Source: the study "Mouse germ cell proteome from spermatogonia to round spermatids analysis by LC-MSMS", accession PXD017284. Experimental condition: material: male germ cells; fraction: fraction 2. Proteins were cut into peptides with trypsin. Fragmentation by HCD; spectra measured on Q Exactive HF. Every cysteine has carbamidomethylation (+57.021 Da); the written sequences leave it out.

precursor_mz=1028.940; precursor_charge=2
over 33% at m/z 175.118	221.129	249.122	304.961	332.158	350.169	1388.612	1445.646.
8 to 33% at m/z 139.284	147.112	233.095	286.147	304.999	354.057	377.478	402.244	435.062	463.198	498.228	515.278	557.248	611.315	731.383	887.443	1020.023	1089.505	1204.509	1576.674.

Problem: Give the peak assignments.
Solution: 175.118 = y1, 221.129 = a2, 233.095 = int TM, 249.122 = b2, 332.158 = b3-H2O, 350.169 = b3, 402.244 = y3, 463.198 = b4-H2O, 887.443 = y7, 1089.505 = y9, 1388.612 = y12, 1445.646 = y13, 1576.674 = y14

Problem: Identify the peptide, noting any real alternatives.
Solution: TFTMMGPSDSDNFSHNLR [0.99]